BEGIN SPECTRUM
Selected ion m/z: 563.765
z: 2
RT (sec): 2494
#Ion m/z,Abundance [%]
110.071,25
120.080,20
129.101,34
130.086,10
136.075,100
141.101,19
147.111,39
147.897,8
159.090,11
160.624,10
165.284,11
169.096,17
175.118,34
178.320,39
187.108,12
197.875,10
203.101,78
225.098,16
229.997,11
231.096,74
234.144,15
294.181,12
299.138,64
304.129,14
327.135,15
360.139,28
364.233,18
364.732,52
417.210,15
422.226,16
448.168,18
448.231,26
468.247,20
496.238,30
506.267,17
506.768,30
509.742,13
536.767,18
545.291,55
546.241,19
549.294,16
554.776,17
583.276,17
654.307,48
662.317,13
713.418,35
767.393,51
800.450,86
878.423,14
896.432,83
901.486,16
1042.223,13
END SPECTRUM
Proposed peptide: TEELADSFSK
Posterior probability: 99%
Competing matches: n/a
PTMs: none | Formula: C48H75N11O20 | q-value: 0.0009 | Order not shown by the fragments: T1-E2, S7-F8
Ions assigned: 120.080 imm F, 129.101 y(1)-H2O, 130.086 y(1)-NH3, 147.111 y(1), 203.101 a(2), 231.096 b(2), 234.144 y(2), 360.139 b(3), 468.247 y(4), 583.276 y(5), 654.307 y(6), 767.393 y(7), 878.423 y(8)-H2O, 896.432 y(8)

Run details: Organisms in this study: Yarrowia lipolytica and Rhodotorula toruloides. Sample details: strain: IFO0880; material: cells; method: label-free data-dependent acquisition, Orbitrap Fusion Lumos. Proteins were cut into peptides with trypsin. Dissociation method: HCD.